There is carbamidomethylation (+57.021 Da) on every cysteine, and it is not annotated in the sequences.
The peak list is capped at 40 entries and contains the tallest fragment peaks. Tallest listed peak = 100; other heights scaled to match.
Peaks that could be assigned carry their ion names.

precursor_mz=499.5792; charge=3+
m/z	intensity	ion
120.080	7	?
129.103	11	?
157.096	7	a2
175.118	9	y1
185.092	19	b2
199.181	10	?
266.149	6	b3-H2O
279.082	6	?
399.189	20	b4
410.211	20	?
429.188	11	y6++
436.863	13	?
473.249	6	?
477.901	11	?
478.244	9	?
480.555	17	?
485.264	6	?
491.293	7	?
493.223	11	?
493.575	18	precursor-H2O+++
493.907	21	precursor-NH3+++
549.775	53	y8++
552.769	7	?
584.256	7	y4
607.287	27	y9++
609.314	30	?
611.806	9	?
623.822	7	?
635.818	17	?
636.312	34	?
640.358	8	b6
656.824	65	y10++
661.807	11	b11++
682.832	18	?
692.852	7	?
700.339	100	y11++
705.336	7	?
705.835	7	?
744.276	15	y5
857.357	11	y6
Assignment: PSVDLKICMYDR
Confidence: 0.99
Modified residues: only the fixed ones
Theoretical neutral mass: 1495.7163 Da
Error: -0.4 ppm
Observed mass: 1495.716 Da
Order not shown by the fragments: L5-K6, M9-D11

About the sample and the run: Experimental condition: run type: standard. Peptides were fragmented with HCD. Sample: chemically synthesised peptides.